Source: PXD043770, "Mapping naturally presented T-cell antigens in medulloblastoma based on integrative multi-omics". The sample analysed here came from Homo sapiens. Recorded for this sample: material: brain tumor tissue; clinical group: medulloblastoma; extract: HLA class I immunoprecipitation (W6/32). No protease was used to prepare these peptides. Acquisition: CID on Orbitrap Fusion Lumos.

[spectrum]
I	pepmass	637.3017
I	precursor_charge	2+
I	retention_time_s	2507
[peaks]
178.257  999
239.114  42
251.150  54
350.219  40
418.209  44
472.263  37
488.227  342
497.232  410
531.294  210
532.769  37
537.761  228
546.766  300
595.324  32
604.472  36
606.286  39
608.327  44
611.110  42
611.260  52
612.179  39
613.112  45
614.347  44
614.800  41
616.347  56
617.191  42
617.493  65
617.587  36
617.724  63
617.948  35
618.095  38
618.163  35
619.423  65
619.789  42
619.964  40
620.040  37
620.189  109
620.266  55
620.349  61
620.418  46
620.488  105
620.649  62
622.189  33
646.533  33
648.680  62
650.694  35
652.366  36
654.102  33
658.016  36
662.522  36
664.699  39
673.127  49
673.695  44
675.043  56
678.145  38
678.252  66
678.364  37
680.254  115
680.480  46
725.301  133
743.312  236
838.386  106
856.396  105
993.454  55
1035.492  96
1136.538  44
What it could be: {"HTFQNDIHVY": "99%"}
Modified residues: none; Elemental formula: C58H80N16O17; Calculated mass: 1272.5887 Da; Error: +0.1 ppm; Intensity explained: 44%; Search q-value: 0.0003; Source protein: Delta(24)-sterol reductase (DHCR24, Q15392); Location: 399-408; Organism: Homo sapiens; Order not shown by the fragments: F3-D6
Labelled peaks: [(418.209, "y3"), (531.294, "y4"), (1035.492, "y8"), (1136.538, "y9"), (239.114, "b2"), (743.312, "b6"), (856.396, "b7"), (993.454, "b8"), (497.232, "b8++"), (546.766, "b9++"), (611.260, "b5-NH3"), (725.301, "b6-H2O"), (838.386, "b7-H2O"), (488.227, "b8-H2O++"), (537.761, "b9-H2O++"), (251.150, "int. IH"), (350.219, "int. IHV")]